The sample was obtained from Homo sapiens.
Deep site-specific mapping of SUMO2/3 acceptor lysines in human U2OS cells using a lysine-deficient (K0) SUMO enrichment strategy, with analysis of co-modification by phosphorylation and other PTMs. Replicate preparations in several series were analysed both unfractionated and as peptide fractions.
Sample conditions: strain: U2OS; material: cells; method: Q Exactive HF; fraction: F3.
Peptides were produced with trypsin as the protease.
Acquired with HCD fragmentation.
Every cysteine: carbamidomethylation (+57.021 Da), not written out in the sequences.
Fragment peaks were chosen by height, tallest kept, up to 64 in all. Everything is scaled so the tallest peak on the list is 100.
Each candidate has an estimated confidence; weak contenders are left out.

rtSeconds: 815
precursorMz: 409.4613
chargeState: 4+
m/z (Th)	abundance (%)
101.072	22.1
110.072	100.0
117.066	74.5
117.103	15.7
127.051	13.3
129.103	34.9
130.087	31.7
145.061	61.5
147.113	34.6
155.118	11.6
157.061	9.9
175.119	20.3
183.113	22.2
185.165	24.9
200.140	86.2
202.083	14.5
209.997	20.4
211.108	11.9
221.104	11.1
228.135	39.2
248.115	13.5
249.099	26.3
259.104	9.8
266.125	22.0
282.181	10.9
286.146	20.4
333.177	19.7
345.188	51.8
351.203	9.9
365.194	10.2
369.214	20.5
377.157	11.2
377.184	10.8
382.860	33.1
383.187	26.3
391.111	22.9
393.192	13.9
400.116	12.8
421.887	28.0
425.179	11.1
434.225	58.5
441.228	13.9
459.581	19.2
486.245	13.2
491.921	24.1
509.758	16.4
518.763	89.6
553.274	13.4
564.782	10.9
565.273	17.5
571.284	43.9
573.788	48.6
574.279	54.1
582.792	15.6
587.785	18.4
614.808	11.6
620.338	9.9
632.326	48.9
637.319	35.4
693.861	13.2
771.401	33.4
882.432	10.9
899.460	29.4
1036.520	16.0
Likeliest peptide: GSNLVQHQSIHTGEK
Certainty: confident
Mods: none
Formula: C68H111N23O24
Monoisotopic mass: 1633.8172 Da
Source protein: Zinc finger protein 780B (ZNF780B, Q9Y6R6)
Location: 513-527
Organism: Homo sapiens
Identified fragments: 101.07: immonium Q, 110.07: immonium H, 117.07: a2, 127.05: b2-18, 129.10: y1-18, 130.09: y1-17, 145.06: b2, 147.11: y1, 200.14: int NL-28, 202.08: int SN, 228.14: int NL, 259.10: b3, 266.13: int QH, 286.15: y5^2, 333.18: y3, 365.19: int VQH, 421.89: y11^3, 425.18: int HTGE, 434.23: y4, 441.23: y8-18^2, 459.58: y12^3, 509.76: y9-18^2, 518.76: y9^2, 553.27: y5-18, 571.28: y5, 573.79: y10-18^2, 574.28: y10-17^2, 582.79: y10^2, 632.33: y11^2, 771.40: y7, 882.43: y8-17, 899.46: y8, 1036.52: y9